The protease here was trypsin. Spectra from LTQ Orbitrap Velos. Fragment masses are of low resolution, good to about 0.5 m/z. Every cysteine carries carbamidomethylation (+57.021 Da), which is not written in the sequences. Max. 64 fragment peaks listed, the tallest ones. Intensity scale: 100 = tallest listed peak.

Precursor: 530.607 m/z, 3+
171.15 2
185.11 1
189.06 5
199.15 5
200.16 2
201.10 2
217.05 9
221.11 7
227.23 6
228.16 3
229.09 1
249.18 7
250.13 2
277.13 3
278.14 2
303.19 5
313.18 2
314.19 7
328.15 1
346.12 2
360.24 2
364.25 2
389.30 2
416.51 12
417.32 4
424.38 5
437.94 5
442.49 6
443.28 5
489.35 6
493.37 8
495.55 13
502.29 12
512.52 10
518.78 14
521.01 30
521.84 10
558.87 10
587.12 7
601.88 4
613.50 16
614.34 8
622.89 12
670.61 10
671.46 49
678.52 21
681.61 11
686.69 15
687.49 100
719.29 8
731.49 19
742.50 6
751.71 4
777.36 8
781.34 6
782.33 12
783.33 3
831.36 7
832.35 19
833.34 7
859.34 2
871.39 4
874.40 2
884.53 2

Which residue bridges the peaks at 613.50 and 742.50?
The peaks are 129.00 apart, matching glutamate (E) with residue mass 129.04.

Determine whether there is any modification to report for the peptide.
Yes: a SILAC label on K6 and a SILAC label on K13.

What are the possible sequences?
SEEQLK[+4.0251]EEGIEYK[+4.0251]
Confidence: very strong
Could also be: -

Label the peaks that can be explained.
189.06 = a(2) | 199.15 = b(2)-H2O | 217.05 = b(2) | 314.19 = y(2) | 346.12 = b(3) | 489.35 = b(8)²⁺ | 493.37 = y(8)-H2O²⁺ | 502.29 = y(8)²⁺ | 558.87 = y(9)²⁺ | 587.12 = b(5) | 613.50 = y(5) | 614.34 = y(5) M+1 | 622.89 = y(10)²⁺ | 678.52 = y(11)-H2O²⁺ | 687.49 = y(11)²⁺ | 719.29 = b(6) | 742.50 = y(6) | 871.39 = y(7)

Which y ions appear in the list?
y2, y5, y6, y7, y8, y9, y10 and y11.

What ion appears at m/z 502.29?
The signal at m/z 502.29 corresponds to y(8)²⁺, namely the last 8 residues (KEEGIEYK), charge 2+.

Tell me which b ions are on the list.
b2, b3, b5, b6 and b8.

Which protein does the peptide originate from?
Dihydrolipoyl dehydrogenase, mitochondrial (DLD, P09622), residues 405 to 417.